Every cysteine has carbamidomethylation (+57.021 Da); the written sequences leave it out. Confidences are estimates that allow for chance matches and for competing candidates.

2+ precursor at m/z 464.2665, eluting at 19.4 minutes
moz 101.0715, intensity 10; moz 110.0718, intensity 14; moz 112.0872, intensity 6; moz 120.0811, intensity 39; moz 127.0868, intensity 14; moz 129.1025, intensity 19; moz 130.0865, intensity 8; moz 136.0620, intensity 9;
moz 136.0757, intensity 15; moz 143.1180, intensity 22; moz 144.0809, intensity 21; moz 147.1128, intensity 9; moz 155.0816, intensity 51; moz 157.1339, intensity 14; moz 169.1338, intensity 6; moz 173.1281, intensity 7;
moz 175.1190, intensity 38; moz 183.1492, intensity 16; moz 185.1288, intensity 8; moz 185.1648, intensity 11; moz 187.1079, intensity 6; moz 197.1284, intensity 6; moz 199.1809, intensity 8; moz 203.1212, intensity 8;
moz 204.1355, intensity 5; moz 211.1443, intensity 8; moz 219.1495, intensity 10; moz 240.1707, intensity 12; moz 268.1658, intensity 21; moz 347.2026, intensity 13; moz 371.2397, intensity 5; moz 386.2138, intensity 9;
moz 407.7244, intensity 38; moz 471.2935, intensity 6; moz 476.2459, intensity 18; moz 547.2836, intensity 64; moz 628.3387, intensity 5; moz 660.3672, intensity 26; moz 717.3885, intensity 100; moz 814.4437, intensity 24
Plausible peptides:
- LPGIAETAR	99%
PTMs: none; Formula: C40H70N12O13; Mass error: -0.1 ppm; Matched intensity: 65%; Cleavages seen: 7 of 8; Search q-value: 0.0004; Order not fixed by the main ion series: T7-A8
Interpreted peaks:
m/z 112.0872: imm(R-NH3)
m/z 127.0868: int. PG-CO
m/z 155.0816: int. PG
m/z 157.1339: int. IA-CO
m/z 175.1190: y1
m/z 183.1492: a2
m/z 185.1288: int. IA
m/z 211.1443: b2
m/z 240.1707: a3
m/z 268.1658: b3
m/z 347.2026: y3
m/z 407.7244: y8++
m/z 476.2459: y4
m/z 547.2836: y5
m/z 660.3672: y6
m/z 717.3885: y7
m/z 814.4437: y8

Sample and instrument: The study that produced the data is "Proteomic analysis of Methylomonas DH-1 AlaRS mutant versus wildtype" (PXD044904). Organism(s): Methylomonas sp. Experimental condition: strain: DH-1; material: cells; medium: nitrate mineral salts medium with 20% methane. The digestion used trypsin. Fragmentation was carried out by HCD, with Q Exactive Plus as the instrument.